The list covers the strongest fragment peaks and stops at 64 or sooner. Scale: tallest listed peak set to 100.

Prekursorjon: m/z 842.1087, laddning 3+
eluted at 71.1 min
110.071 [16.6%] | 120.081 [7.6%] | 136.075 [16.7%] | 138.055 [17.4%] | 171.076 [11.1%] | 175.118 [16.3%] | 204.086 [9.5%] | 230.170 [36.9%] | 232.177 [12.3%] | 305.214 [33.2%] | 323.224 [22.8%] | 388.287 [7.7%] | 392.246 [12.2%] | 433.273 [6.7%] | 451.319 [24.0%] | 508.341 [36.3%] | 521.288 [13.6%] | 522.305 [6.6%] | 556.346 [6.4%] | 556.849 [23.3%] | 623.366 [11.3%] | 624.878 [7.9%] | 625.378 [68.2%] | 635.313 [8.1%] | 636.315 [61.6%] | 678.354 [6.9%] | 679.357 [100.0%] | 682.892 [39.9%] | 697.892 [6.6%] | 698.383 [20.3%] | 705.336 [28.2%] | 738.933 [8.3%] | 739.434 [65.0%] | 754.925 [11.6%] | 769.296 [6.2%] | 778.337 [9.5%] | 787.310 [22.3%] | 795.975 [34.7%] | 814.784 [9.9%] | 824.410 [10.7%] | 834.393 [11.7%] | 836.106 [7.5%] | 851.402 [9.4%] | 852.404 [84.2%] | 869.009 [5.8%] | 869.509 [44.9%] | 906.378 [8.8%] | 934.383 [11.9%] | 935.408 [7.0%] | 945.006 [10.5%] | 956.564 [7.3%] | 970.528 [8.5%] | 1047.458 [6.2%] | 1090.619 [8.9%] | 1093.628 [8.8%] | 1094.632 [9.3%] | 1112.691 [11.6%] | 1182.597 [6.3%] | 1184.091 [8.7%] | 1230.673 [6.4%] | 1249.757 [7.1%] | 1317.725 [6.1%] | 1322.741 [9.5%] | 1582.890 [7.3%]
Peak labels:
- y1 +K[TMTpro], 451.32
- y2 +G, 508.34
- y3 +D, 623.37
- y5 +GK[TMTpro], 1112.69
- y5++, 556.85
- y6 +H, 1249.76
- y6++, 625.38
- y7++ +D, 682.89
- y8++ +L, 739.43
- y9++ +I, 795.98
- y10++ +F, 869.51
- y11++ +C[Trioxidation], 945.01
- b1 +[TMTpro]-S, 392.25
- b2 +E, 521.29
- b3 +D, 636.32
- b4 +C[Trioxidation], 787.31
- b5 +F, 934.38
- b6 +I, 1047.46
- b4-H2O, 769.30
- a5, 906.38
- prec-H2O+++, 836.11
- imm. H, 110.07
- imm. F, 120.08
- intact tag, 305.21
Peptide call: [TMTpro]-SEDC[Trioxidation]FILDHGK[TMTpro]DGK[TMTpro] (0.90)
Modified residues: a TMTpro tag on the N-terminus, trioxidation on C4, a TMTpro tag on K11 and a TMTpro tag on K14
Chemical formula: C90[13C]21H177N21[15N]6O36S
Calculated monoisotopic mass: 2523.3097 Da
Mass error: -2.1 ppm
Bonds covered: 12 of 13
Precursor neutral mass: 2523.304 Da

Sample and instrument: The sample was obtained from Homo sapiens. Cleaved with trypsin. The instrument was Orbitrap Exploris 480, and the fragmentation method was HCD.